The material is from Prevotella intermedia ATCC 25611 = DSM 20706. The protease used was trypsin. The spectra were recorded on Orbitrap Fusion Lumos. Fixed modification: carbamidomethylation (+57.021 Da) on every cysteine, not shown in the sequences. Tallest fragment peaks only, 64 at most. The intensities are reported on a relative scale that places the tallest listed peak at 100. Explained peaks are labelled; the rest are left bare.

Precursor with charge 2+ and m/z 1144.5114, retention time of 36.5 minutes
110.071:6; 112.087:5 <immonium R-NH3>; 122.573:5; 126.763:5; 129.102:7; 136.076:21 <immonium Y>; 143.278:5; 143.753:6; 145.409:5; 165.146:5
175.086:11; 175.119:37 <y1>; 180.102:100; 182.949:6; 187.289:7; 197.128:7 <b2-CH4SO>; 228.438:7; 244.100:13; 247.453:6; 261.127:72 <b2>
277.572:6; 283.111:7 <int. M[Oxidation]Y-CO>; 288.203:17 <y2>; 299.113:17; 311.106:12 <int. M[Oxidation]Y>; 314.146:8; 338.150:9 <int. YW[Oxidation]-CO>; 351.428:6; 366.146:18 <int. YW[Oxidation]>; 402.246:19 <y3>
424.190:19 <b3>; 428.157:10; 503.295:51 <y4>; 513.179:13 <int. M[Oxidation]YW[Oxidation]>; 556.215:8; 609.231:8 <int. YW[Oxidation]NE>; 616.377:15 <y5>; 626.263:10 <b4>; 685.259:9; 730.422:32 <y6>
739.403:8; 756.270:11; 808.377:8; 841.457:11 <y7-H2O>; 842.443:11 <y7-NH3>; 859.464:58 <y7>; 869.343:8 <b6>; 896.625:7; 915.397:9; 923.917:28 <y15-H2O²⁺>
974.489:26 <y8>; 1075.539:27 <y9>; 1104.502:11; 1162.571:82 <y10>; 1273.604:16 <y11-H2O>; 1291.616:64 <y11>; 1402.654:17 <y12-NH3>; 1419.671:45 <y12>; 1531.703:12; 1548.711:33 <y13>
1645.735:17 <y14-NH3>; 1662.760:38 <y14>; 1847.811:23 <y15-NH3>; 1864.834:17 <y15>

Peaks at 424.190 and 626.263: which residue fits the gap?
That is a gap of 202.073, so it matches tryptophan (W) with oxidation (residue mass 202.074).

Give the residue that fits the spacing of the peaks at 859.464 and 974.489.
A gap of 115.025 fits aspartate (D), residue mass 115.027.

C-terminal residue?
R = arginine.

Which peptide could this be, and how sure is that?
IM[Oxidation]YW[Oxidation]NEQESTDENITNLR (fairly confident)